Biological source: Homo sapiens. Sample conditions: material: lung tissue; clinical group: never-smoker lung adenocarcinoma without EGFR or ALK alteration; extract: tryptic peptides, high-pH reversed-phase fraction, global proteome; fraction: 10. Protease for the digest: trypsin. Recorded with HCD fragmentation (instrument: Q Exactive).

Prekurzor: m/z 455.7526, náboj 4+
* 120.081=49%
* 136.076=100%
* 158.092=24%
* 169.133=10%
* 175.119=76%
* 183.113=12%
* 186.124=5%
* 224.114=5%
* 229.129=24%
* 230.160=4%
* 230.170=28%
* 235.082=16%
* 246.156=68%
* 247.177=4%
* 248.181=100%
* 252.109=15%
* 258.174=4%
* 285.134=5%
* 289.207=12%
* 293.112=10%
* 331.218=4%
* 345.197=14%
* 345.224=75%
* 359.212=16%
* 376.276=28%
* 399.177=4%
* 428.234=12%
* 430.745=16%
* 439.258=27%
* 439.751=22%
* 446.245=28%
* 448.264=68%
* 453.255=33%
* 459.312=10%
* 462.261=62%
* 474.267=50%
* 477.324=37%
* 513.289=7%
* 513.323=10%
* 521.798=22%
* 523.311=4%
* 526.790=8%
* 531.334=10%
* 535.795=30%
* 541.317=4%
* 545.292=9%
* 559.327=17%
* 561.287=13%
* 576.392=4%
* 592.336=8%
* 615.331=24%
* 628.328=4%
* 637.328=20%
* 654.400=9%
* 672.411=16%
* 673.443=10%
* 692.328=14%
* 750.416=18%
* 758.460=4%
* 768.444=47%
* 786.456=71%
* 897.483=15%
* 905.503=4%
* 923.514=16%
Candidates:
* [TMT6plex]-ESLLNHFLYEVAR - 99%
Mods: a TMT 6/10/11-plex tag on the N-terminus
Chemical formula: C81[13C]4H131N20[15N]O23
Backbone bonds with an ion: 12 of 12
Protein: Afamin (AFM, P43652)
Protein's organism: Homo sapiens
Precursor neutral mass: 1818.981 Da
Stretches of unproven order: none
Peaks accounted for:
* 120.081=49% "imm. F"
* 136.076=100% "imm. Y"
* 158.092=24% "y(1)-NH3+"
* 169.133=10% "?"
* 175.119=76% "y(1)+"
* 183.113=12% "?"
* 186.124=5% "?"
* 224.114=5% "NH-CO internal"
* 229.129=24% "y(2)-NH3+"
* 230.160=4% "?"
* 230.170=28% "intact tag"
* 235.082=16% "?"
* 246.156=68% "y(2)+"
* 247.177=4% "?"
* 248.181=100% "?"
* 252.109=15% "NH internal"
* 258.174=4% "?"
* 285.134=5% "HF internal"
* 289.207=12% "?"
* 293.112=10% "YE internal"
* 331.218=4% "a(1)+"
* 345.197=14% "?"
* 345.224=75% "y(3)+"
* 359.212=16% "b(1)+"
* 376.276=28% "?"
* 399.177=4% "NHF internal"
* 428.234=12% "b(2)-H2O+"
* 430.745=16% "?"
* 439.258=27% "?"
* 439.751=22% "?"
* 446.245=28% "b(2)+"
* 448.264=68% "?"
* 453.255=33% "b(6)-H2O++"
* 459.312=10% "?"
* 462.261=62% "b(6)++"
* 474.267=50% "y(4)+"
* 477.324=37% "?"
* 513.289=7% "?"
* 513.323=10% "?"
* 521.798=22% "?"
* 523.311=4% "?"
* 526.790=8% "b(7)-H2O++"
* 531.334=10% "a(3)+"
* 535.795=30% "b(7)++"
* 541.317=4% "b(3)-H2O+"
* 545.292=9% "?"
* 559.327=17% "b(3)+"
* 561.287=13% "?"
* 576.392=4% "?"
* 592.336=8% "b(8)++"
* 615.331=24% "?"
* 628.328=4% "?"
* 637.328=20% "y(5)+"
* 654.400=9% "b(4)-H2O+"
* 672.411=16% "b(4)+"
* 673.443=10% "?"
* 692.328=14% "?"
* 750.416=18% "y(6)+"
* 758.460=4% "a(5)+"
* 768.444=47% "b(5)-H2O+"
* 786.456=71% "b(5)+"
* 897.483=15% "y(7)+"
* 905.503=4% "b(6)-H2O+"
* 923.514=16% "b(6)+"